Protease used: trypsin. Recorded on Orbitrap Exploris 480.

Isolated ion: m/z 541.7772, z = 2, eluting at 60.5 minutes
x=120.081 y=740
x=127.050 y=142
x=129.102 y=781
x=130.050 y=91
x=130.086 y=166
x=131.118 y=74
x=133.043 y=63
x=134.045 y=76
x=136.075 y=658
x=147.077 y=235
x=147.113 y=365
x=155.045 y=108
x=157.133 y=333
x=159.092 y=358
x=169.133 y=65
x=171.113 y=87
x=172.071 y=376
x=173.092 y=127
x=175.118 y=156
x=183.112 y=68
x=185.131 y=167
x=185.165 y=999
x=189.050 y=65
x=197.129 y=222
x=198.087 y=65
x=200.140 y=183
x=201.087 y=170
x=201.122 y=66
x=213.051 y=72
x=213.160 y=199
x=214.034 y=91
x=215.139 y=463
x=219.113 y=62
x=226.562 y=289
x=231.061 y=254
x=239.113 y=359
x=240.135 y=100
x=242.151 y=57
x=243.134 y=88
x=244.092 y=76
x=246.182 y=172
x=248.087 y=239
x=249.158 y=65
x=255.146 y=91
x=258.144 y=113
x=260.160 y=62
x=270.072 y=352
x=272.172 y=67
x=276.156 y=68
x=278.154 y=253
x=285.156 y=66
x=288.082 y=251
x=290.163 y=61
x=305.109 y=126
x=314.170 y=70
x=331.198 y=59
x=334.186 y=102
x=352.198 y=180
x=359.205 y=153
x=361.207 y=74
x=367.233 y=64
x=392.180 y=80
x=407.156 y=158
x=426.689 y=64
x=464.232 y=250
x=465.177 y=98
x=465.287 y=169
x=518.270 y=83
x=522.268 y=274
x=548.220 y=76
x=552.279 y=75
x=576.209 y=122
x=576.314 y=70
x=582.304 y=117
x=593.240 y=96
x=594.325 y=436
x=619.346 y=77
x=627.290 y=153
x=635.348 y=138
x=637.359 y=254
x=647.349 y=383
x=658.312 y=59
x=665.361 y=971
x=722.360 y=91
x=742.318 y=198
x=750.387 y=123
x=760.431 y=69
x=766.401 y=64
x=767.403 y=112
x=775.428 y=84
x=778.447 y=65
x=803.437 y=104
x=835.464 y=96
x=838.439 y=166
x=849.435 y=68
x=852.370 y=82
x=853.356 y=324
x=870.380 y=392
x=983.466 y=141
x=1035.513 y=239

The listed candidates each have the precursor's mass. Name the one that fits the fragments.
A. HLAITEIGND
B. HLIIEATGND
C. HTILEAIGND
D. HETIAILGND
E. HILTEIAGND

C. For the b and y ions, the match counts are 6 for A, 5 for B, 10 for C, 7 for D and 7 for E.

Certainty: 99%
Fragment ions:
y1	134.045
y2-17	231.061
b2	239.113
int AIG	242.151
y2	248.087
int IGN	285.156
y3-17	288.082
y3	305.109
int LEA	314.170
b3-18	334.186
b3	352.198
b4	465.287
b5-18	576.314
b5	594.325
b6-18	647.349
b6	665.361
b7-18	760.431
b7	778.447
b8	835.464